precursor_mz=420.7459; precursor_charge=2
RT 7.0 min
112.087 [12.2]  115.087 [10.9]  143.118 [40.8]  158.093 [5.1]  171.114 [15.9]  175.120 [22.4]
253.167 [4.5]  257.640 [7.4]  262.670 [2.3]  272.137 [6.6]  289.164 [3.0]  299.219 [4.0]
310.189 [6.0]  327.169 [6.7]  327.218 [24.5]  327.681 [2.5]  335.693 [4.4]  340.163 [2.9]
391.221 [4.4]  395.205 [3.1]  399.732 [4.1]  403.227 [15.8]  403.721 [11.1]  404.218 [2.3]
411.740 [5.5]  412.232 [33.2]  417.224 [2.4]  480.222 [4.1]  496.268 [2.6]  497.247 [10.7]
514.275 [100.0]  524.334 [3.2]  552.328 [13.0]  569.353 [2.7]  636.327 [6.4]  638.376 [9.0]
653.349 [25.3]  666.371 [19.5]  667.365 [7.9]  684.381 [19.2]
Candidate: GLRPQNR
Match probability: 0.99
Not ruled out: none
Modified residues: none
Formula: C34H61N15O10
Calculated mass: 839.4726 Da
Explained intensity: 78%
Cleavages seen: 5 of 6
From protein: Rubredoxin-oxygen oxidoreductase (roO, Q726B7)
Residues: 331-337
Protein's organism: Nitratidesulfovibrio vulgaris
Precursor neutral mass: 839.477 Da
Ions assigned:
514.275	y4
143.118	a2
412.232	parent-NH3^2
653.349	y5-NH3
327.218	b3
175.120	y1
666.371	b6
171.114	b2
552.328	b5
112.087	imm R-NH3
497.247	y4-NH3
638.376	a6
257.640	y4^2
272.137	y2-NH3
310.189	b3-NH3
411.740	parent-H2O^2
158.093	y1-NH3
335.693	y5^2
299.219	a3
524.334	a5
289.164	y2
340.163	PQN internal
496.268	y4-H2O
417.224	y3

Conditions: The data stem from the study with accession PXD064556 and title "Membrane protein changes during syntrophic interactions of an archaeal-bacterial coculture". Species in the dataset: Nitratidesulfovibrio vulgaris str. Hildenborough and Methanococcus maripaludis S2. Sample details: material: whole cells; medium: CCMA medium, anaerobic, 37 °C; time: stationary phase. Digestion was done with trypsin. The instrument in this experiment was Orbitrap Exploris 480; ions were fragmented by HCD.